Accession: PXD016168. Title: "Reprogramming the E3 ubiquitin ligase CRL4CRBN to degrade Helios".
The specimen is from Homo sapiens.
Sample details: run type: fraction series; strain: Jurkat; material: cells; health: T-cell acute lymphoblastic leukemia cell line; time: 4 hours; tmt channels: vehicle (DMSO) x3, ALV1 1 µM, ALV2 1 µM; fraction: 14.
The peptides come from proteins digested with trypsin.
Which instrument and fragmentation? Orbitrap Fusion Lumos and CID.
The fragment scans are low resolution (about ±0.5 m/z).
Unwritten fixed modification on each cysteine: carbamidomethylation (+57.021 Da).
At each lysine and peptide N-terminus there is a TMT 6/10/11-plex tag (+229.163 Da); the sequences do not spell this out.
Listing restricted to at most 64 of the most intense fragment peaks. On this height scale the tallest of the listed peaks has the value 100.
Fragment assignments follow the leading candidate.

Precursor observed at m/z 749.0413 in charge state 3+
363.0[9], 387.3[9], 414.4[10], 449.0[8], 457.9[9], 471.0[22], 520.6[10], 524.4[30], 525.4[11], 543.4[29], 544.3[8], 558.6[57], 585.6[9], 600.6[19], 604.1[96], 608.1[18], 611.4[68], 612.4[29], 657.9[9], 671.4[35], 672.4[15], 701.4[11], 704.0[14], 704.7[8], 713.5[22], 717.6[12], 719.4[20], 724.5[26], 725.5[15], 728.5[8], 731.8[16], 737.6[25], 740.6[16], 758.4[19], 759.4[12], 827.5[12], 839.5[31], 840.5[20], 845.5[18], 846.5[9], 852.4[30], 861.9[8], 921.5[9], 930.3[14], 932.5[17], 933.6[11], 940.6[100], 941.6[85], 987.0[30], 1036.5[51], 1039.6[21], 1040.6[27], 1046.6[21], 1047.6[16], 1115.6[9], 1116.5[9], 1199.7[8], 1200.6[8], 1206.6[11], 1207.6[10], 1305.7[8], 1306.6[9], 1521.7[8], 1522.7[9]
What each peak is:
940.6  y8
604.1  b10(2+)
611.4  y5
1036.5  b18(2+)
671.4  b5
839.5  y7
524.4  y4
852.4  y16(2+) or b15-H2O(2+)
543.4  b3
612.4  y5 13C
724.5  y6
471.0  y8(2+)
1039.6  y9
1046.6  b9
840.5  y7 13C
758.4  b6
600.6  y10(2+)
845.5  b7
932.5  b8
1047.6  b9 13C
672.4  b5 13C
725.5  y6 13C
704.0  b12(2+)
930.3  b16(2+)
759.4  b6 13C
827.5  b7-H2O
933.6  b8 13C
1206.6  b10
520.6  y9(2+)
1207.6  b10 13C
363.0  y6(2+)
387.3  y3
1522.7  b13 13C
846.5  b7 13C
544.3  b3 13C
1521.7  b13
861.9  b15(2+)
1199.7  y10
1305.7  b11
Possible sequences:
1. PTDGASSSNCVTDISHLVR - 99%
Mods: only the fixed ones | Elemental formula: C89[13C]4H154N27[15N]O34S | Calculated monoisotopic mass: 2244.1007 Da | Residues whose order the peaks leave open: P1-D3, G4-A5, L17-V18